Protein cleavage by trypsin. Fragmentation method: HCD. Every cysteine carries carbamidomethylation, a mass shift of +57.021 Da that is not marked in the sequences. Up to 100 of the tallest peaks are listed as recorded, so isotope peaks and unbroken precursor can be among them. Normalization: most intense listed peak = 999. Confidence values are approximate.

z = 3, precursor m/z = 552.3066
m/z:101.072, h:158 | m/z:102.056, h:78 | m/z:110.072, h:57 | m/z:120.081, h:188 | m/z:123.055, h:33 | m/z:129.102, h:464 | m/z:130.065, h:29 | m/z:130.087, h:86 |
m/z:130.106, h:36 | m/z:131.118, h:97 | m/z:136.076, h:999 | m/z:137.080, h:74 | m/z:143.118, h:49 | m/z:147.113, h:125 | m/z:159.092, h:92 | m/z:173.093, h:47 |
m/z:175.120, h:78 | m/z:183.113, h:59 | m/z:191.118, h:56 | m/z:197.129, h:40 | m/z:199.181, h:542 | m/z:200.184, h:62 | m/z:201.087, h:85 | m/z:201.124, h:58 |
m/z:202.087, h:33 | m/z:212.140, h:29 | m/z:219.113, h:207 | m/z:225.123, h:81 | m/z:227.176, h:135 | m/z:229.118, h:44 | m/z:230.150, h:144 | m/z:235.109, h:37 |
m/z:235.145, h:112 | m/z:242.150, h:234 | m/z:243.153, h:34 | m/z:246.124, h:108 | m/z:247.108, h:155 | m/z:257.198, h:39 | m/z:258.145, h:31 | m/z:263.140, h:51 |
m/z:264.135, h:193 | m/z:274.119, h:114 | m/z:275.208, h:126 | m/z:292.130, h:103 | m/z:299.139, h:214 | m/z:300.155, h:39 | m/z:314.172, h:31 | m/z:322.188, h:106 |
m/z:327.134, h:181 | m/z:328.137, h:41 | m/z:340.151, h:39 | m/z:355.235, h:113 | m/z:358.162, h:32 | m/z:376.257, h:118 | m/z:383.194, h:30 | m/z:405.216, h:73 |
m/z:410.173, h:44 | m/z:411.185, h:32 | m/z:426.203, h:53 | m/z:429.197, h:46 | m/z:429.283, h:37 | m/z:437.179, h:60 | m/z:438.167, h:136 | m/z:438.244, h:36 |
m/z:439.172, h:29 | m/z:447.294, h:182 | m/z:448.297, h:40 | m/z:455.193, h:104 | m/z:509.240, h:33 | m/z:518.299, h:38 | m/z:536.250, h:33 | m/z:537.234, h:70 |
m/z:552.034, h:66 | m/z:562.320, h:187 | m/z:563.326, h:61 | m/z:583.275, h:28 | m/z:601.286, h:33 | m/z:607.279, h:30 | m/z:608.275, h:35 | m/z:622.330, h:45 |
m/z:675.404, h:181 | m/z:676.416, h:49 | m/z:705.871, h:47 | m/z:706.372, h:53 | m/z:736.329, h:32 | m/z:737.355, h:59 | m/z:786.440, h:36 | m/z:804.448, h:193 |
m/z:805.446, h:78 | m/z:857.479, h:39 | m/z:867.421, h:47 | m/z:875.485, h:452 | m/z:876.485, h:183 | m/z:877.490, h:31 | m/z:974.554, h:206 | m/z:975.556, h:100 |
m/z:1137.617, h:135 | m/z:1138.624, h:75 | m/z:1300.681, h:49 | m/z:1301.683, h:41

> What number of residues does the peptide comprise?
Residue count: 14.

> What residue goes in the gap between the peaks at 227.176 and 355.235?
The spacing comes out at 128.059. That corresponds to glutamine (Q), residue mass 128.059.

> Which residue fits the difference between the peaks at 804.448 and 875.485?
A difference of 71.037 is observed; it matches alanine (A), residue mass 71.037.

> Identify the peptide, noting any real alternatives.
ILQYYVAELDATKK
Certainty: almost certain
Not ruled out: -

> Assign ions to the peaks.
  136.076 immonium Y
  199.181 a2
  129.102 y1-H2O
  875.485 y8
  242.150 internal-LQ
  299.139 internal-YY-CO
  974.554 y9
  264.135 internal-QY-CO
  804.448 y7
  562.320 y5
  876.485 y8 13C
  447.294 y4
  675.404 y6
  327.134 internal-YY
  101.072 immonium Q
  230.150 internal-TK
  227.176 b2
  1137.617 y10
  275.208 y2
  147.113 y1
  376.257 y3
  355.235 b3
  235.145 internal-YV-CO
  455.193 internal-QYY
  292.130 internal-QY
  975.556 y9 13C
  130.087 y1-NH3
  201.087 internal-AE
  102.056 immonium E
  805.446 y7 13C
  1138.624 y10 13C
  137.080 immonium Y 13C
  405.216 internal-LQY
  200.184 a2 13C
  563.326 y5 13C
  201.124 internal-LD-CO
  706.372 y12-H2O++ 13C
  426.203 internal-YYV
  263.140 internal-YV
  1300.681 y11
  705.871 y12-H2O++
  173.093 internal-AT
  429.197 internal-AELD
  229.118 internal-LD
  1301.683 y11 13C
  328.137 internal-YY 13C
  448.297 y4 13C
  257.198 y2-H2O
  300.155 internal-VAE
  857.479 y8-H2O
  340.151 internal-ELD-H2O
  518.299 b4
  429.283 y4-H2O
  130.106 y1-H2O 13C
  786.440 y7-H2O
  438.244 y8++
  243.153 internal-LQ 13C
  358.162 internal-ELD
  877.490 y8 13C2
  314.172 internal-AEL
  212.140 internal-TK-H2O

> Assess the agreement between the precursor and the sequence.
The mass error is +0.1 ppm, as the calculated m/z is 552.3065.

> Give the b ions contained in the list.
b2, b3 and b4.